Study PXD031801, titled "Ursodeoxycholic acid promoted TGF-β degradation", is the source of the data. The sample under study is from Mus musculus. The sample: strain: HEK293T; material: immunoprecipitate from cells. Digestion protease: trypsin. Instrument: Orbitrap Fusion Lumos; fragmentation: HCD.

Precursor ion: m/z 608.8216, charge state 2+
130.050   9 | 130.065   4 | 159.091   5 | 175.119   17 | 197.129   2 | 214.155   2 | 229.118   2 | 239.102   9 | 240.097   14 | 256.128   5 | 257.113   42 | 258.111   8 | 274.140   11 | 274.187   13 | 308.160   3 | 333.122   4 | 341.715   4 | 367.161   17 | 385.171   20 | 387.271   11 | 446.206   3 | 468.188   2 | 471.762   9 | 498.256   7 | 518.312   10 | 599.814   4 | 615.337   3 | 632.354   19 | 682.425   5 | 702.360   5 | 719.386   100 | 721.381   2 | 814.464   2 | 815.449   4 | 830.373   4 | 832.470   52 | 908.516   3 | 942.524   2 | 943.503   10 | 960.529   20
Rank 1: (+27.99)-VEQLSNMIVR, 70%
Measured neutral mass: 1215.629 Da
Fragment annotation: 175.119 [y1], 229.118 [a2], 239.102 [b2-H2O], 257.113 [b2], 274.187 [y2], 333.122 [int SNM], 367.161 [b3-H2O], 385.171 [b3], 387.271 [y3], 446.206 [int LSNM], 471.762 [y8-H2O++], 498.256 [b4], 518.312 [y4], 599.814 [precursor-H2O++], 632.354 [y5], 702.360 [y6-NH3], 719.386 [y6], 814.464 [y7-H2O], 815.449 [y7-NH3], 830.373 [b7], 832.470 [y7], 942.524 [y8-H2O], 943.503 [y8-NH3], 960.529 [y8]